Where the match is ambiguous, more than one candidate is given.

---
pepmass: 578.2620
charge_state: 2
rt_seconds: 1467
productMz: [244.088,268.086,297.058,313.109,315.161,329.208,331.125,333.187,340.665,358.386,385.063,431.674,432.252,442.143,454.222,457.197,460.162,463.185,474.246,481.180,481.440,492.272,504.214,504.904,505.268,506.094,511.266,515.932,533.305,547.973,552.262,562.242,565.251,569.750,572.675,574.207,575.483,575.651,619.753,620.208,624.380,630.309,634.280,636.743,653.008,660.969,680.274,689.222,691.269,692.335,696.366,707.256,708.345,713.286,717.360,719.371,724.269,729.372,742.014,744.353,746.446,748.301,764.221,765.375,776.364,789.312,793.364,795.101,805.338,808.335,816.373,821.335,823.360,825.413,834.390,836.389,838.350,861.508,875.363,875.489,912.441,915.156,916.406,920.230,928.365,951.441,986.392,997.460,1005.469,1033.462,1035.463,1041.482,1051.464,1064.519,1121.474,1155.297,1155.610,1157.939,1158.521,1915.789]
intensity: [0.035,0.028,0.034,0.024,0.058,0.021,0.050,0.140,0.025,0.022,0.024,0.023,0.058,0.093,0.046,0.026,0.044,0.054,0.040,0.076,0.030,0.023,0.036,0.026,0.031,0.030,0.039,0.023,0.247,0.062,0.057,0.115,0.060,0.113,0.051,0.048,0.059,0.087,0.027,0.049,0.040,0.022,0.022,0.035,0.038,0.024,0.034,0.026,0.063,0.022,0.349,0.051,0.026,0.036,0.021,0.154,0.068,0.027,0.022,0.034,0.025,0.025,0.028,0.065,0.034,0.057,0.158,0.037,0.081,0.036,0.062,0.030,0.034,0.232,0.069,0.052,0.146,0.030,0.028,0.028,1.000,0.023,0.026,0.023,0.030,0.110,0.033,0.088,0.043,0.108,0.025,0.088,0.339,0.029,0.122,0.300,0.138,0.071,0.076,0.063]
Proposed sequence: NESEYTVKW (prob. 0.99)
Elemental formula: C52H74N12O18 | Calculated monoisotopic mass: 1154.5244 Da | Mass error: -12.9 ppm | Bonds covered: 8 of 8 | Protein: Disintegrin and metalloproteinase domain-containing protein 17 (ADAM17, P78536) | Residues: 103-111 | Measured neutral mass: 1154.509 Da
Assigned peaks: 244.088: b2, 313.109: b3-H2O, 331.125: b3, 333.187: y2, 432.252: y3, 442.143: b4-H2O, 460.162: b4, 492.272: internal YTVK, 533.305: y4, 569.750: parent-NH3^2, 696.366: y5, 707.256: b6-NH3, 724.269: b6, 805.338: b7-H2O, 823.360: b7, 825.413: y6, 912.441: y7, 951.441: b8, 1041.482: y8

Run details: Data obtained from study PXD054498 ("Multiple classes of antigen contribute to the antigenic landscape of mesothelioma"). The sample under study is from Homo sapiens. The sample: material: pleural effusion cells; clinical group: epithelioid malignant pleural mesothelioma; extract: HLA class I peptides (W6/32 immunoprecipitation). Protease treatment was omitted before the peptides were measured. For these measurements the instrument was Bruker Daltonics timsTOF series.